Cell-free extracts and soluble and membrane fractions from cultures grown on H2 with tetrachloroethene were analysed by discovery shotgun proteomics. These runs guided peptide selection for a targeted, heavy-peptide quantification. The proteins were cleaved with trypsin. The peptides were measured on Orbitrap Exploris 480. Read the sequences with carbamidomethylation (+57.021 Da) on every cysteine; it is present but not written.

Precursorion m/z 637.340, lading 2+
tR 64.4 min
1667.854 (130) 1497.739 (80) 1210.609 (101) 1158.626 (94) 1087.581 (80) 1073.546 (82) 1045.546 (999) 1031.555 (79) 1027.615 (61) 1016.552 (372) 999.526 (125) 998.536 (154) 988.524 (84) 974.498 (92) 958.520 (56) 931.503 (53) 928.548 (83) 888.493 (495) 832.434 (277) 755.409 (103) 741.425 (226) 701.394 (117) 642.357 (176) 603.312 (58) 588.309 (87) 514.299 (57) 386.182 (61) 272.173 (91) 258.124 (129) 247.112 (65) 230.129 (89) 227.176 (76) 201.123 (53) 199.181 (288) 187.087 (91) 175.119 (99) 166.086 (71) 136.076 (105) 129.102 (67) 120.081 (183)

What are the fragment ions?
y1 +R at 175.12, y2 +P at 272.17, y4 +EL at 514.30, y5 +Q at 642.36, y6 +V at 741.43, y7 +F at 888.49, y8 +Q at 1016.55, b2 +AW at 258.12, b3 +Q at 386.18, y8-H2O at 998.54, y8-NH3 at 999.53, a2 at 230.13, immonium F at 120.08

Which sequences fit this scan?
1) AWQFVQELPR | very strong
Likely also present: GALGLVSTHDLELGELER, 3+, precursor 637.01. Ions: y5 at 603.31, y8 at 958.52, y9 at 1073.55, y10 at 1210.61, y15 at 1667.85